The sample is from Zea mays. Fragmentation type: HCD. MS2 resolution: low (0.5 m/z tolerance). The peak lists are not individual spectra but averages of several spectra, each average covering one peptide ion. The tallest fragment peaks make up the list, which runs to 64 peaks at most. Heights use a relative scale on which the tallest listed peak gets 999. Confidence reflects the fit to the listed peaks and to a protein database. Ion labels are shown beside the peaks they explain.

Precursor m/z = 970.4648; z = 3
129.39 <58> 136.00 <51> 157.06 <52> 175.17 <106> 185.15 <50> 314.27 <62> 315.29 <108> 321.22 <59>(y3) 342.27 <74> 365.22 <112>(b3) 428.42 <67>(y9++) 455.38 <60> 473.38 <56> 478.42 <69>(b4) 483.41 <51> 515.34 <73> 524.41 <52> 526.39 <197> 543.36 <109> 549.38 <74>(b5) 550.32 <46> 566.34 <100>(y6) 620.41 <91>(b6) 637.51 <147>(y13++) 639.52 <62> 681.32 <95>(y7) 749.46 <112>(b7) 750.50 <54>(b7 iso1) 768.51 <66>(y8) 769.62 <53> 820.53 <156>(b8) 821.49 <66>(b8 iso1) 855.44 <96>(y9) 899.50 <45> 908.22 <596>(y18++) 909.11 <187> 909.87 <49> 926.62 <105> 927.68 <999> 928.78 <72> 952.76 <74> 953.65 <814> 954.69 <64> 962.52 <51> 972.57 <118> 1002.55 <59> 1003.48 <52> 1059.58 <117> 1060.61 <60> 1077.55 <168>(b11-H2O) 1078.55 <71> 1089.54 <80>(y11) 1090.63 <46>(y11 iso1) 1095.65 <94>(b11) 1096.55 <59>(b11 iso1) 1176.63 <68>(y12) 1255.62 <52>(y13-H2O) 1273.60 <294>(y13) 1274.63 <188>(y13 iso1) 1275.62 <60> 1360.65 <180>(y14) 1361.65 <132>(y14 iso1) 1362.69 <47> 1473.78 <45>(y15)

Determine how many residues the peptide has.
It contains 29 residues.

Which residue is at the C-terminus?
That is lysine (K).

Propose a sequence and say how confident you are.
VQHLAAEASTSPPFLSPSSFSSDSSASSK (0.99)

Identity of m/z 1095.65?
Peak at m/z 1095.65, assigned b11: the first 11 residues (VQHLAAEASTS), charge 1+.

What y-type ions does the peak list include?
y3, y6, y7, y8, y9, y11, y12, y13, y14, y15 and y18.

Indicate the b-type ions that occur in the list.
b3, b4, b5, b6, b7, b8 and b11.